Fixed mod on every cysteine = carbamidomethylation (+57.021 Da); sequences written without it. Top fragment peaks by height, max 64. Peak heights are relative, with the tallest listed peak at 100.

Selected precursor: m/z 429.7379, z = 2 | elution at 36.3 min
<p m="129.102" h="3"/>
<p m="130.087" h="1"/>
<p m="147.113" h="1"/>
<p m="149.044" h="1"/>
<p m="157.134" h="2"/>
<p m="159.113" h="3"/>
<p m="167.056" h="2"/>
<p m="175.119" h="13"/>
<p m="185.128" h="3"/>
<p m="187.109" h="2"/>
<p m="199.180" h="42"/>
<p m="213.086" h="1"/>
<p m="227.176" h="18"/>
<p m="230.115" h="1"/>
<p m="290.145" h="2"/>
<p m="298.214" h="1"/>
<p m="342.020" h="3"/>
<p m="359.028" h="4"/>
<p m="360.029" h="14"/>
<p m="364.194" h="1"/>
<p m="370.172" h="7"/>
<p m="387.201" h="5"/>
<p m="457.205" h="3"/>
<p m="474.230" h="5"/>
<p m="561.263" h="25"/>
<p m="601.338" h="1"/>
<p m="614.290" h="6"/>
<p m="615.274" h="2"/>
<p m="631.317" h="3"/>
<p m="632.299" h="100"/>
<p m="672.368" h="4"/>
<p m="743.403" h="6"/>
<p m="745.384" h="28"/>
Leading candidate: ILASSPN(+0.98)R
Chance of being right: 0.99
Runners-up: nothing close
Modified residues: deamidation on N7 | Calculated monoisotopic mass: 857.4607 Da | Intensity explained: 85% | Bonds covered: 7 of 7 | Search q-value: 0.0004 | Protein's organism: Saccharomyces cerevisiae | Observed mass: 857.461 Da | Residues whose order the peaks leave open: none
Fragment assignments: 157.134 int LA-CO, 175.119 y1, 185.128 int LA, 199.180 a2, 213.086 int PN(+0.98), 227.176 b2, 290.145 y2, 298.214 b3, 364.194 y7-H2O²⁺, 370.172 y3-NH3, 387.201 y3, 457.205 y4-NH3, 474.230 y4, 561.263 y5, 614.290 y6-H2O, 615.274 y6-NH3, 632.299 y6, 745.384 y7

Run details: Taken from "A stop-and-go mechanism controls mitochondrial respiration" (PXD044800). Sample organism: Saccharomyces cerevisiae. Proteins were digested with trypsin. Tandem mass spectra were obtained on Orbitrap Exploris 480.